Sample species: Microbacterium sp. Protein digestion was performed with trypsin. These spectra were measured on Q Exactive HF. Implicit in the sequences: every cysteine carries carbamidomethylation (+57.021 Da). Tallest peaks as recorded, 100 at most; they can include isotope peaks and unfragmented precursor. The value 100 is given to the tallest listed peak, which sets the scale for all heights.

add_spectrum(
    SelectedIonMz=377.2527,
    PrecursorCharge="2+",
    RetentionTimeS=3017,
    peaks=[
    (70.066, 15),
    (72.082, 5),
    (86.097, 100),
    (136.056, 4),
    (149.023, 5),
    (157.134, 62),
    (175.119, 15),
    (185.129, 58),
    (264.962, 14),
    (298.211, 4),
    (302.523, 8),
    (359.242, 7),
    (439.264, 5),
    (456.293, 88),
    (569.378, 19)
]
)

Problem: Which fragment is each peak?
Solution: 86.097 = imm. L/I | 456.293 = y4+ | 157.134 = a2+ | 185.129 = b2+ | 569.378 = y5+ | 70.066 = imm. P | 175.119 = y1+ | 359.242 = y3+ | 439.264 = y4-NH3+ | 298.211 = b3+

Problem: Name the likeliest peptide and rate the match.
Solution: ALLPALR, fairly confident, 90%; ALIPALR, doubtful, 10%
The I/L forms fit the peaks equally well.

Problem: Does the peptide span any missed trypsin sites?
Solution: Missed sites: 0.